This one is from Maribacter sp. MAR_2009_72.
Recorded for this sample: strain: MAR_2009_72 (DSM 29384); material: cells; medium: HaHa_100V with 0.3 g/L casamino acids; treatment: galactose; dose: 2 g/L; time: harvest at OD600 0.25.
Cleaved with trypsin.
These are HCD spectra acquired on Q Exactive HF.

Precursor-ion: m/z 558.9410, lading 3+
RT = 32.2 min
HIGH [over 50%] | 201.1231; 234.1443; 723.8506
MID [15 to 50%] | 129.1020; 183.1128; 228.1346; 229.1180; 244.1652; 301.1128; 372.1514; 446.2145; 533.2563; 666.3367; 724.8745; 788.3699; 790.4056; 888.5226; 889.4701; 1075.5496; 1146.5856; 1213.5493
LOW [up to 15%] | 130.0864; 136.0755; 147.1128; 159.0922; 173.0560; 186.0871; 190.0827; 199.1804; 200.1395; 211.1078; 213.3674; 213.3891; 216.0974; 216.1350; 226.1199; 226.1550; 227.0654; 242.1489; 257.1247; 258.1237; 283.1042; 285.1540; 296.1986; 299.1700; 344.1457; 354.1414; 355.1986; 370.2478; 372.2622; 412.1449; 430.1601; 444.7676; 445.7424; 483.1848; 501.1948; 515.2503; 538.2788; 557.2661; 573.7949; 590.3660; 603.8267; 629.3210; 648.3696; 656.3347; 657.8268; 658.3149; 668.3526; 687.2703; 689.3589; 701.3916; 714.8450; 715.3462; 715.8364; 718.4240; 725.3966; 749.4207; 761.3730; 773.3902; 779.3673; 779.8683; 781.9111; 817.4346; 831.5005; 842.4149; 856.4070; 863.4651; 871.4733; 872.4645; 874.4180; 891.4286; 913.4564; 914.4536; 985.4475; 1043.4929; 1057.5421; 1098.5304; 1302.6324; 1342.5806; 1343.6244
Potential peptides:
1. VEDGQAWVTRPSDSK | 99%
Elemental formula: C71H111N21O26
Mass error: +0.2 ppm
Share of listed intensity explained: 61%
Bonds covered: 11 of 14
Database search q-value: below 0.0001
Order not fixed by the main ion series: G4-Q5, P11-D13
Peak identities: a2 = 201.1231; y13 2+ = 723.8506; y2 = 234.1443; y8 = 889.4701; b2 = 229.1180; y9 = 1075.5496; y12 2+ = 666.3367; y1-H2O = 129.1020; y7 = 790.4056; y14 2+ = 788.3699; y10 = 1146.5856; int(DGQ) = 301.1128; y5 = 533.2563; int(DGQA) = 372.1514; y9 2+ = 538.2788; y10 2+ = 573.7949; y1 = 147.1128; y14-NH3 2+ = 779.8683; y13-NH3 2+ = 715.3462; int(GQ) = 186.0871; y1-NH3 = 130.0864; y14-H2O 2+ = 779.3673; y2-H2O = 216.1350; y6 = 689.3589; imm(W) = 159.0922; int(GQA) = 257.1247; b2-H2O = 211.1078; y5-H2O 2+ = 258.1237; b3 = 344.1457; int(DG) = 173.0560; y11-NH3 2+ = 629.3210; y9-H2O = 1057.5421; y13-H2O 2+ = 714.8450; y5-H2O = 515.2503; y12-NH3 2+ = 657.8268